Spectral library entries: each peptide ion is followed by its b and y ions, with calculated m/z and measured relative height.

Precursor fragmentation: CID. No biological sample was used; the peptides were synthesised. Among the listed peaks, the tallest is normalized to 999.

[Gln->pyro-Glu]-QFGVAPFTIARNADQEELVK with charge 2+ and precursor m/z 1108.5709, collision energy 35
1471.733;999 [b14] 745.409;390 [y6] 1356.706;230 [b13]
865.957;210 [y15(2+)] 860.436;120 [y7] 901.476;120 [y16(2+)]
486.235;110 [b5] 1599.791;110 [b15] 415.198;90 [b4]
1857.877;90 [b17] 1171.626;80 [b11] 1272.654;80 [y11]
1728.834;80 [b16] 1730.907;80 [y15] 1970.961;80 [b18]
1285.669;70 [b12] 488.308;60 [y4] 1045.516;60 [y9]
1201.617;60 [y10] 1486.786;60 [y13] 931.473;40 [y8]
979.521;40 [y18(2+)] 617.350;30 [y5] 864.921;30 [b16(2+)]
951.010;30 [y17(2+)] 985.984;30 [b18(2+)] 1015.525;30 [b10]
1035.518;30 [b19(2+)] 1053.055;30 [y19(2+)] 1385.738;30 [y12]
359.265;20 [y3] 583.287;20 [b6] 730.356;20 [b7]
743.897;20 [y13(2+)] 800.399;20 [b15(2+)] 817.431;20 [y14(2+)]
831.404;20 [b8] 944.488;20 [b9] 1633.854;20 [y14]
929.442;10 [b17(2+)] 1801.944;10 [y16]

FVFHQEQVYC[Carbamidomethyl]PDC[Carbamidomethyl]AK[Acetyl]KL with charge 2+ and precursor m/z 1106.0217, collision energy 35
873.450;999 [y7] 1015.500;879 [b8] 1178.563;879 [b9]
1338.594;869 [b10] 1196.544;839 [y9] 1033.480;699 [y8]
982.953;559 [y15(2+)] 661.370;430 [y5] 909.419;420 [y14(2+)]
1552.713;410 [y12] 1550.673;370 [b12] 788.373;320 [b6]
916.431;300 [b7] 1423.671;240 [y11] 1295.612;230 [y10]
1680.772;210 [y13] 659.330;180 [b5] 1951.847;160 [b15]
976.427;130 [b15(2+)] 531.271;120 [b4] 1781.741;120 [b14]
1032.488;100 [y16(2+)] 1040.474;90 [b16(2+)] 501.340;70 [y4]
430.302;60 [y3] 776.397;60 [y6] 1710.704;60 [b13]
855.856;50 [b13(2+)] 1817.831;40 [y14] 669.800;30 [b10(2+)]
891.374;30 [b14(2+)] 840.890;20 [y13(2+)] 718.327;10 [b11(2+)]
1435.646;10 [b11] 1964.899;10 [y15]

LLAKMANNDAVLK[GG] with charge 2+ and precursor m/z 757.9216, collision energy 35
1141.603;999 [b11] 374.240;939 [y2] 1254.688;929 [b12]
701.380;759 [y12(2+)] 261.156;579 [y1] 1042.535;190 [b10]
628.385;170 [b6] 644.838;170 [y11(2+)] 971.498;170 [b9]
473.308;140 [y3] 887.458;140 [y7] 544.345;130 [y4]
1089.536;130 [y9] 958.495;120 [y8] 742.428;80 [b7]
557.348;70 [b5] 659.372;70 [y5] 856.471;70 [b8]
609.319;60 [y10(2+)] 773.415;60 [y6] 426.307;40 [b4]
1288.668;40 [y11] 521.771;30 [b10(2+)] 545.271;30 [y9(2+)]
571.305;30 [b11(2+)] 227.175;20 [b2] 298.213;20 [b3]
627.847;20 [b12(2+)] 1217.631;20 [y10] 428.739;10 [b8(2+)]
486.253;10 [b9(2+)]

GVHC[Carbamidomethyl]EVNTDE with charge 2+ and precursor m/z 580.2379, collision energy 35
506.711;999 [b9(2+)] 796.341;869 [b7] 682.298;450 [b6]
897.388;390 [b8] 1012.415;320 [b9] 478.178;220 [y4]
263.087;210 [y2] 364.135;130 [y3] 449.198;60 [b8(2+)]
398.674;40 [b7(2+)] 454.187;40 [b4] 551.727;30 [y9(2+)]
866.320;30 [y7] 294.156;20 [b3] 502.193;20 [y8(2+)]
583.229;10 [b5] 706.289;10 [y6] 1003.379;10 [y8]

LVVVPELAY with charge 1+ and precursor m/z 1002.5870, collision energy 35
821.513;999 [b8] 592.298;989 [y5] 750.476;430 [b7]
691.366;170 [y6] 411.297;150 [b4] 790.435;90 [y7]
637.392;60 [b6] 366.202;20 [y3] 889.503;20 [y8]
312.228;10 [b3]

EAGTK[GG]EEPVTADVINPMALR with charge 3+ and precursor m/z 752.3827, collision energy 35
814.460;999 [y7] 701.376;969 [y6] 587.333;759 [y5]
721.344;440 [b13(2+)] 777.886;410 [b14(2+)] 698.884;280 [y13(2+)]
671.810;260 [b12(2+)] 1028.556;260 [y9] 834.907;250 [b15(2+)]
859.379;180 [b7] 614.296;150 [b11(2+)] 913.529;150 [y8]
1055.500;140 [b9] 948.996;100 [y16(2+)] 288.203;90 [y2]
601.294;90 [b5] 730.337;90 [b6] 1041.015;90 [b19(2+)]
1063.549;90 [y19(2+)] 984.473;70 [b18(2+)] 1099.593;70 [y10]
359.156;60 [b4] 490.281;50 [y4] 600.824;50 [y11(2+)]
999.520;50 [y17(2+)] 351.192;40 [y6(2+)] 407.734;40 [y7(2+)]
528.254;40 [b9(2+)] 578.778;40 [b10(2+)] 1200.641;40 [y11]
294.170;30 [y5(2+)] 514.781;30 [y9(2+)] 650.358;30 [y12(2+)]
827.927;30 [y15(2+)] 883.434;30 [b16(2+)] 1156.548;30 [b10]
457.268;20 [y8(2+)] 550.300;20 [y10(2+)] 956.432;20 [b8]
1227.585;20 [b11] 1342.612;20 [b12] 1441.681;20 [b13]
478.720;10 [b8(2+)]

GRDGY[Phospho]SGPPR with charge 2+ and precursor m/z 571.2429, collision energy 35
813.329;999 [y7] 513.278;839 [y5] 369.224;629 [y3]
773.261;629 [b7] 329.157;529 [b3] 928.356;410 [y8]
426.246;300 [y4] 542.732;180 [y9(2+)] 629.208;180 [b5]
484.187;160 [b9(2+)] 214.130;150 [b2] 716.240;110 [b6]
756.308;110 [y6] 870.314;100 [b8] 257.143;90 [y5(2+)]
967.367;90 [b9] 175.119;70 [y1] 272.172;60 [y2]
387.134;60 [b7(2+)] 378.657;40 [y6(2+)] 386.178;40 [b4]
435.661;10 [b8(2+)]

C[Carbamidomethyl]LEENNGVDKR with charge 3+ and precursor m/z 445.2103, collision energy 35
530.755;999 [y9(2+)] 303.214;180 [y2] 466.233;170 [y8(2+)]
587.297;170 [y10(2+)] 401.712;160 [y7(2+)] 274.122;130 [b2]
418.241;90 [y3] 152.111;60 [y2(2+)] 403.165;60 [b3]
574.331;50 [y5] 175.119;40 [y1] 287.669;30 [y5(2+)]
344.690;30 [y6(2+)] 517.309;30 [y4] 1031.410;30 [b9]
259.158;20 [y4(2+)] 646.250;10 [b5] 817.315;10 [b7]

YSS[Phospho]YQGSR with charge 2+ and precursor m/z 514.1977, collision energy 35
447.231;999 [y4] 319.172;649 [y3] 610.294;549 [y5]
251.103;420 [b2] 777.293;400 [y6] 418.101;380 [b3]
175.119;220 [y1] 432.666;210 [y7(2+)] 262.151;130 [y2]
766.244;130 [b6] 864.325;120 [y7] 709.223;110 [b5]
853.276;100 [b7] 389.150;80 [y6(2+)] 581.164;60 [b4]
305.651;40 [y5(2+)] 224.119;30 [y4(2+)]

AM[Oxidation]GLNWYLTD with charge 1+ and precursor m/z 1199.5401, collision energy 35
965.455;999 [b8] 852.371;805 [b7] 1066.503;777 [b9]
689.308;291 [b6] 811.362;97 [y6] 981.468;97 [y8]
697.319;69 [y5] 503.228;55 [b5] 511.240;28 [y4]
924.446;28 [y7] 1128.503;28 [y9]